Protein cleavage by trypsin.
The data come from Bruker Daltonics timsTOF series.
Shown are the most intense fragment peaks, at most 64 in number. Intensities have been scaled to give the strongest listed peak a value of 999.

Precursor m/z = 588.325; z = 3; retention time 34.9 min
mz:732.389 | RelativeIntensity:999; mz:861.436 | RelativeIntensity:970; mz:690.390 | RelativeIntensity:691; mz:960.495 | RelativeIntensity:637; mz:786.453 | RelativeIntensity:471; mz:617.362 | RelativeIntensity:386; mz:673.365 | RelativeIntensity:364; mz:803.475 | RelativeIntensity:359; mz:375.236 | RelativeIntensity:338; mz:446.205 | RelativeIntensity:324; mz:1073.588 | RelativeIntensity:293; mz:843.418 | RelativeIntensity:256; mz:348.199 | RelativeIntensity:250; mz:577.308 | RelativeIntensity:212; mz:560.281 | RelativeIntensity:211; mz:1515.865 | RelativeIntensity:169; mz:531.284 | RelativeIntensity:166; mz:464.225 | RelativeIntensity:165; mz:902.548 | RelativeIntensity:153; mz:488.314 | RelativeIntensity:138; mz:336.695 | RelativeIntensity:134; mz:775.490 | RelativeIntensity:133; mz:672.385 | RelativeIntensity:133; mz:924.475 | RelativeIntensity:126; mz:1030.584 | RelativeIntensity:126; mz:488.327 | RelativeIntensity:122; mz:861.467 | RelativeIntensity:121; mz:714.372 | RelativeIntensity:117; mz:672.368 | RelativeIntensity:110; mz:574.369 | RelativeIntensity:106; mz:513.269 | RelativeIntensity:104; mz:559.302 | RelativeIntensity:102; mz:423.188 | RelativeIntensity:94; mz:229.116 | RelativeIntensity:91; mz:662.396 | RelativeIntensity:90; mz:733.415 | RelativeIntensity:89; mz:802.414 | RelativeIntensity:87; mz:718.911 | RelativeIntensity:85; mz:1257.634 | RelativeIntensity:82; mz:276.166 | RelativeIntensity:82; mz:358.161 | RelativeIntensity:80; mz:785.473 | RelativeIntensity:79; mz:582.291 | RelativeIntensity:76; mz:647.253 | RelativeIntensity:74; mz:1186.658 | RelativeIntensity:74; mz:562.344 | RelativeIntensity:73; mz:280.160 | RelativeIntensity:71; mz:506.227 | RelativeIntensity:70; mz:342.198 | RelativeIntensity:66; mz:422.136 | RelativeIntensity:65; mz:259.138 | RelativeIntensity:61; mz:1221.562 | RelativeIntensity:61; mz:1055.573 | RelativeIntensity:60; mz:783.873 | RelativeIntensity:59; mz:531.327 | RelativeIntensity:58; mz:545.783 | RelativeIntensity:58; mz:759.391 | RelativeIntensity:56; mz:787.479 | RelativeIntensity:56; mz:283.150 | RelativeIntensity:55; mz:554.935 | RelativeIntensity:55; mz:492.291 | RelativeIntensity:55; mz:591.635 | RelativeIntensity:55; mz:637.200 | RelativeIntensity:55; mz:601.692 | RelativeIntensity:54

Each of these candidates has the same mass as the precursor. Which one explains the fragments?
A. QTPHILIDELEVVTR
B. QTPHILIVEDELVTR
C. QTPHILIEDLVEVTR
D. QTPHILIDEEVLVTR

B, sequence QTPHILIVEDELVTR. b and y ions matched: 10 for A, 15 for B, 10 for C and 11 for D.

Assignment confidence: 99%
Identified fragments:
276.166,y2
375.236,y3
488.314,y4
617.362,y5
732.389,y6
861.436,y7
960.495,y8
1073.588,y9
1186.658,y10
718.911,y12^2
464.225,b4
577.308,b5
690.390,b6
803.475,b7
902.548,b8
259.138,y2-NH3
714.372,y6-H2O
843.418,y7-H2O
1055.573,y9-H2O
1515.865,y13-H2O
559.302,b5-H2O
560.281,b5-NH3
672.385,b6-H2O
673.365,b6-NH3
336.695,b6-H2O^2
785.473,b7-H2O
786.453,b7-NH3
1257.634,b11-H2O
662.396,a6
229.116,VE internal
358.161,DEL internal
574.369,PHILI internal